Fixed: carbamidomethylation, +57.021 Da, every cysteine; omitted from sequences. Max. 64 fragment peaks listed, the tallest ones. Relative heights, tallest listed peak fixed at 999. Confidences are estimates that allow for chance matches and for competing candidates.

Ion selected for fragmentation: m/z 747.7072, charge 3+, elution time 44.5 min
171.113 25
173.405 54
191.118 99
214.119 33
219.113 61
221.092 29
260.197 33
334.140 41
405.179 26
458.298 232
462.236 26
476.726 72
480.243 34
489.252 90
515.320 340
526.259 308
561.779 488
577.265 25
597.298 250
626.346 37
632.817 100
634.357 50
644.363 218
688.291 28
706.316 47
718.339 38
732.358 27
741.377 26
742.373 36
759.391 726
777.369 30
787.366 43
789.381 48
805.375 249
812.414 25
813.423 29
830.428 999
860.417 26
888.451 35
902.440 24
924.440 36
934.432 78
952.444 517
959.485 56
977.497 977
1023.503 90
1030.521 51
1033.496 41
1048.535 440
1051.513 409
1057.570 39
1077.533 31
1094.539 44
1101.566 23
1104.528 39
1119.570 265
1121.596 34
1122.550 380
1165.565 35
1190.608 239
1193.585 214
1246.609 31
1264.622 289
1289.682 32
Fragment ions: y2 +IK 260.197 | y4 +PT 458.298 | y5 +G 515.320 | y6 +E 644.363 | y7 +D 759.391 | y8 +A 830.428 | y9 +F 977.497 | y9 2+ 489.252 | y10 +A 1048.535 | y11 +A 1119.570 | y12 +A 1190.608 | y13 +V 1289.682 | b2 +YG 221.092 | b5 +LGA 462.236 | b6 +D 577.265 | b8 +EV 805.375 | b9 +F 952.444 | b10 +V 1051.513 | b11 +A 1122.550 | b12 +A 1193.585 | b13 +A 1264.622 | y6-H2O 626.346 | y7-H2O 741.377 | y8-H2O 812.414 | y9-H2O 959.485 | y9-H2O 2+ 480.243 | y10-H2O 1030.521 | y11-H2O 1101.566 | b7-H2O 688.291 | b8-H2O 787.366 | b9-H2O 934.432 | b10-H2O 1033.496 | b13-H2O 1246.609 | internal GL 171.113 | internal AF-CO 191.118 | internal AAA 214.119 | internal AF 219.113 | internal FAD 334.140 | internal AFAD 405.179
Leading candidate: YGLGADEVFVAAAFADEGPTIK
Match probability: 99%
PTMs: none
Molecular formula: C103H153N23O33
Calculated mass: 2240.1001 Da
From protein: Large ribosomal subunit protein uL22 (rplV, A0A0D8FYR1)
Location: 69-90
Protein's organism: Ferrimicrobium acidiphilum
Measured neutral mass: 2240.100 Da

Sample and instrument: The origin of the sample is Ferrimicrobium acidiphilum DSM 19497. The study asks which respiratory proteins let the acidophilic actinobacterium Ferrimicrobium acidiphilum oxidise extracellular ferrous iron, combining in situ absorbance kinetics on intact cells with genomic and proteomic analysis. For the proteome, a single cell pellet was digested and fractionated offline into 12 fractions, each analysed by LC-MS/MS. Recorded for this sample: strain: DSM 19497; material: cells. Enzyme used for proteolysis: trypsin. Note that the data were acquired on Orbitrap Fusion with HCD fragmentation.